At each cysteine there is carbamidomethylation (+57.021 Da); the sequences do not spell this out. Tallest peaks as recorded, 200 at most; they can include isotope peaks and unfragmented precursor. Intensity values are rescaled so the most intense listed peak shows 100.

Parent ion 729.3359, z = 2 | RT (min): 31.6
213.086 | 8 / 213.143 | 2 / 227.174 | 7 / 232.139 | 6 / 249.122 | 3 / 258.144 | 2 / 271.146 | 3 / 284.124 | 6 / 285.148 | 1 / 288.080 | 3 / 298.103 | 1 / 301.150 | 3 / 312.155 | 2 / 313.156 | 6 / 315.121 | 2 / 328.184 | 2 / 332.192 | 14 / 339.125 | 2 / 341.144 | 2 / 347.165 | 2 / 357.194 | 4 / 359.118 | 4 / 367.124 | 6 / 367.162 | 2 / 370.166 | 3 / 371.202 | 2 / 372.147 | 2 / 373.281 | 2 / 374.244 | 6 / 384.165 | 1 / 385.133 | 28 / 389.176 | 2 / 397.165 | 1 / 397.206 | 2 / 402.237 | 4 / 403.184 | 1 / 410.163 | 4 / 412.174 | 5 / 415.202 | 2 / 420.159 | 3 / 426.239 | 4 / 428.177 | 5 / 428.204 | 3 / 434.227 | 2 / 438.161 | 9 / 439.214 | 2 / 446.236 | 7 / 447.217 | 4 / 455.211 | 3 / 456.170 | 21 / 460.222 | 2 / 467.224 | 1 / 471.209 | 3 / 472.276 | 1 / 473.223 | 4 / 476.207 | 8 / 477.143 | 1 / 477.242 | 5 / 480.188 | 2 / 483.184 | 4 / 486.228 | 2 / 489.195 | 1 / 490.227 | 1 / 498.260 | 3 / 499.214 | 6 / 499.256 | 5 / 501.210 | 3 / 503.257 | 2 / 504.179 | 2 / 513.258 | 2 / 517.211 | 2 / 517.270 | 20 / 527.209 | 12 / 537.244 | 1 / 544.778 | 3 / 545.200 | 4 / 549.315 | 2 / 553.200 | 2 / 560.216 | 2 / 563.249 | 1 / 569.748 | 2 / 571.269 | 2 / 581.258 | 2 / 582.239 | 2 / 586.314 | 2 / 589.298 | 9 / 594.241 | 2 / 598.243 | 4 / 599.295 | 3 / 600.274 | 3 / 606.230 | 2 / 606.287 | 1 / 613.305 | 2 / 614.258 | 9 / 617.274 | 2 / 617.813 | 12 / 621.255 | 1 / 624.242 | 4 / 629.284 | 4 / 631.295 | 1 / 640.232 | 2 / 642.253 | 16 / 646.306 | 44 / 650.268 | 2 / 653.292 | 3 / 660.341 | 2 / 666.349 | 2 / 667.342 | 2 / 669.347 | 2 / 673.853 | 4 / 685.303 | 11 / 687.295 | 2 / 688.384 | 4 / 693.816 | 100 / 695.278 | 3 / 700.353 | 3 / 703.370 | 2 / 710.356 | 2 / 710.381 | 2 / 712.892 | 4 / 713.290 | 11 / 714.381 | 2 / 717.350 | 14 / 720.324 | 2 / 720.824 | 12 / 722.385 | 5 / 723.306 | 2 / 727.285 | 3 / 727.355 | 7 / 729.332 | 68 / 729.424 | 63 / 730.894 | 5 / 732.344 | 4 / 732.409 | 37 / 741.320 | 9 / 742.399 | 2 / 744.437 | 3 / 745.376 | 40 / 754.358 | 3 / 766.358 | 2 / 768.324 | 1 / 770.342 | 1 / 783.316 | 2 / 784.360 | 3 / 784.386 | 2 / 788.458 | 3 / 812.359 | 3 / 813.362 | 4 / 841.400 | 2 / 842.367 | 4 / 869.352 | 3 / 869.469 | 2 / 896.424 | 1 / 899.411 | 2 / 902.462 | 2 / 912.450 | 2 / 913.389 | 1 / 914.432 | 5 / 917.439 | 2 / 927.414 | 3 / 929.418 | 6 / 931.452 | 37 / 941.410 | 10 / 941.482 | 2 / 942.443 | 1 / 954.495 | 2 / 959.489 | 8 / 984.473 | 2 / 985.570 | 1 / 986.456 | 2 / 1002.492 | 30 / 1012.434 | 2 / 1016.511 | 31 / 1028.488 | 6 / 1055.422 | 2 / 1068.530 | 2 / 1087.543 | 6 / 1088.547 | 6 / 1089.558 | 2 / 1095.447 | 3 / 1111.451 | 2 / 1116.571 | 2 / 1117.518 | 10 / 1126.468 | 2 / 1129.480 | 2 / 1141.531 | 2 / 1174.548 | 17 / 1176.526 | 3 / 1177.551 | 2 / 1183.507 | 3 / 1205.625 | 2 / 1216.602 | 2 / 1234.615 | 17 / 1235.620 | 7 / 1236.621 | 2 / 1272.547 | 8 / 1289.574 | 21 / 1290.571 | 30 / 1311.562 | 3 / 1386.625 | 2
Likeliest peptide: APN(deam)GDAWVEANGQK
Posterior probability: 99%
Mods: deamidation on N3
Mass error: -0.7 ppm
Intensity explained: 52%
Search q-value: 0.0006
Peak annotations:
- 332.192: y3
- 446.236: y4
- 517.270: y5
- 646.306: y6
- 745.376: y7
- 931.452: y8
- 1002.492: y9
- 1117.518: y10
- 1174.548: y11
- 1289.574: y12
- 1386.625: y13
- 693.816: y13 2+
- 284.124: b3
- 341.144: b4
- 456.170: b5
- 527.209: b6
- 713.290: b7
- 812.359: b8
- 941.410: b9
- 1012.434: b10
- 1126.468: b11
- 1183.507: b12
- 1311.562: b13
- 258.144: y2-NH3
- 629.284: y6-NH3
- 914.432: y8-NH3
- 984.473: y9-H2O
- 1272.547: y12-NH3
- 685.303: y13-NH3 2+
- 438.161: b5-H2O
- 695.278: b7-H2O
- 428.177: a5
- 499.214: a6
- 784.360: a8
- 720.324: prec-H2O 2+
- 720.824: prec-NH3 2+
- 729.332: prec 2+
- 213.086: int PN(deam)
- 288.080: int N(deam)GD
- 357.194: int AWV
- 359.118: int N(deam)GDA
- 385.133: int PN(deam)GD
- 642.253: int PN(deam)GDAW
- 1290.571: y12 M+1

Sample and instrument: The sample material stems from Arabidopsis thaliana. Experimental condition: extract: IgG bead affinity purification, in-gel tryptic digest. The sample was digested using trypsin. Recorded on maXis.